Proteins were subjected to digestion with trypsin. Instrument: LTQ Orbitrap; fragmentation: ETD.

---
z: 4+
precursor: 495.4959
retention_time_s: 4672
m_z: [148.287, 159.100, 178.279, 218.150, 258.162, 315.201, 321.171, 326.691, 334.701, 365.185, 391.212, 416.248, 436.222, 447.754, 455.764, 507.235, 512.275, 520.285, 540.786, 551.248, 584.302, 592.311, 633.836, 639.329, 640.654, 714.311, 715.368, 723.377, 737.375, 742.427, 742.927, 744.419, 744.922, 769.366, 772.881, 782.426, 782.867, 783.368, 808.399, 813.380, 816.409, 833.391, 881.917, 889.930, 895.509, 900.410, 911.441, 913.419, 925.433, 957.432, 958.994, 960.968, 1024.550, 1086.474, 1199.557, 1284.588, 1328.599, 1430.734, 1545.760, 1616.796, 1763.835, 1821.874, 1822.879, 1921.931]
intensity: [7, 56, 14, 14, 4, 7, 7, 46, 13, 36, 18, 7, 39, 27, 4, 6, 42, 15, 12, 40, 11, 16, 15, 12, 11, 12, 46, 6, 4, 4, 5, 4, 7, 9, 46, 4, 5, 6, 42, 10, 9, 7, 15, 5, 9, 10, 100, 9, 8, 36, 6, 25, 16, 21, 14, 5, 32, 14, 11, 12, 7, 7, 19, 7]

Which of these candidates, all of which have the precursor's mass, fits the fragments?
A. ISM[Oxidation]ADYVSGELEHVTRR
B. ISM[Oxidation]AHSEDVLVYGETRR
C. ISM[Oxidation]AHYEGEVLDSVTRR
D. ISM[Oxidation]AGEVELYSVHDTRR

The peptide is ISM[Oxidation]ADYVSGELEHVTRR (A).

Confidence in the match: secure
Fragment ions: z1 +R 159.100, z2 +R 315.201, z3 +T 416.248, z4++ +V 258.162, z5++ +H 326.691, z6++ +E 391.212, z7++ +L 447.754, z8++ +E 512.275, z9++ +G 540.786, z10++ +S 584.302, z11++ +V 633.836, z12++ +Y 715.368, z13++ +D 772.881, z14++ +A 808.399, z15++ +M[Oxidation] 881.917, z16++ +S 925.433, c2 +IS 218.150, c3 +M[Oxidation] 365.185, c4 +A 436.222, c5 +D 551.248, c6 +Y 714.311, c7 +V 813.380, c8 +S 900.410, c9 +G 957.432, c10 +E 1086.474, c11 +L 1199.557, c12 +E 1328.599, c14++ +HV 782.867, c15++ +T 833.391, c16 +R 1821.874, c16++ 911.441, z6+H 782.426, z7+H 895.509, z8+H 1024.550, z12+H 1430.734, z13+H 1545.760, z14+H 1616.796, z15+H 1763.835, c14++ isotope 783.368